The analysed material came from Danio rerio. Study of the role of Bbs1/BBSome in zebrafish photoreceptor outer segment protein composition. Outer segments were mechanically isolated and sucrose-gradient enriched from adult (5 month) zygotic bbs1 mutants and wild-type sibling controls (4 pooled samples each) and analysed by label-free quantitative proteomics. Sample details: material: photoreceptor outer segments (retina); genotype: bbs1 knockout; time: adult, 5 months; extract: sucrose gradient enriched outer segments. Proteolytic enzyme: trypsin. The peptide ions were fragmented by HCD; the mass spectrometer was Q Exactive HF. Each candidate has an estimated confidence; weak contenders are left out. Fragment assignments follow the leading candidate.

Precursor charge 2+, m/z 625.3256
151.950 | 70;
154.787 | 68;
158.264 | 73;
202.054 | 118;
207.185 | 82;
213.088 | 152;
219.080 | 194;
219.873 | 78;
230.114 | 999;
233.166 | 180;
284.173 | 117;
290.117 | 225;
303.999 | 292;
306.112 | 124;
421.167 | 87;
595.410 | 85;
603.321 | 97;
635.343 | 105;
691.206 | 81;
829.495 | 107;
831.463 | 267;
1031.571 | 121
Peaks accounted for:
mz,ion
219.080,b2
284.173,y2
290.117,b3
603.321,y5
829.495,y7
1031.571,y9
Best match: AM[Oxidation]AMLIATFHK [99%]
Molecular formula: C56H92N14O14S2
Theoretical neutral mass: 1248.6359 Da
Precursor error: +0.6 ppm
Explained intensity: 23%
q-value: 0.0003
Neutral mass: 1248.637 Da